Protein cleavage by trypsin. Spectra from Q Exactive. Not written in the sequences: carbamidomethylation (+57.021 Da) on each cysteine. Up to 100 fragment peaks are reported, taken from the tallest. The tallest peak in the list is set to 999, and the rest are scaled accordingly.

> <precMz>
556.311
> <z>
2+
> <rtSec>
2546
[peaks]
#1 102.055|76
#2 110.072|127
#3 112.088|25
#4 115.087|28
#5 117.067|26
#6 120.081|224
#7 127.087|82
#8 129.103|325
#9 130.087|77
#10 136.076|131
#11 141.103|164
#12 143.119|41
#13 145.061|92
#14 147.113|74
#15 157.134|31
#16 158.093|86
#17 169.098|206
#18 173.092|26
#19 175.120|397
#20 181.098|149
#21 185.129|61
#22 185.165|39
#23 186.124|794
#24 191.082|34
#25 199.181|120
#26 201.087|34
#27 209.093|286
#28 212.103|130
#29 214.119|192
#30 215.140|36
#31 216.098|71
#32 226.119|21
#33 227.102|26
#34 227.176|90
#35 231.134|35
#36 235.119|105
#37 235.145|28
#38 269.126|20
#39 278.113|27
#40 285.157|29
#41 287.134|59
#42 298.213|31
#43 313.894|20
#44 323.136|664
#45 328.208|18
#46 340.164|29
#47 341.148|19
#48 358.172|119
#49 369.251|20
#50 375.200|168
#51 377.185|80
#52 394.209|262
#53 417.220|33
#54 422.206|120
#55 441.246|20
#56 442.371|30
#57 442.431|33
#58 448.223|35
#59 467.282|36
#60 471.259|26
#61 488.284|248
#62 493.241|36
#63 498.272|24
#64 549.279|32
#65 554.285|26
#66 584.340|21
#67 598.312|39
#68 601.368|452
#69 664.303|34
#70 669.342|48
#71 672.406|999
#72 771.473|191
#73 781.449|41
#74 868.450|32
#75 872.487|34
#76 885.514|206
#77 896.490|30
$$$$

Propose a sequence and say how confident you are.
1. EPNVALIAER - 0.99

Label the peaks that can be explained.
a1 102.06, imm(R-NH3) 112.09, int(AL-CO) 157.13, y1-NH3 158.09, int(AE-CO) 173.09, y1 175.12, int(AL) 185.13, int(NV-CO) 186.12, int(LI-CO) 199.18, int(AE) 201.09, b2-H2O 209.09, int(PN) 212.10, int(NV) 214.12, b2 227.10, int(LI) 227.18, int(NVA) 285.16, y2-NH3 287.13, int(ALI) 298.21, b3-H2O 323.14, b3 341.15, y3-NH3 358.17, int(ALIA) 369.25, y3 375.20, b4-H2O 422.21, y4-NH3 471.26, y4 488.28, b5-H2O 493.24, y5-NH3 584.34, y5 601.37, y6 672.41, y7 771.47, y8 885.51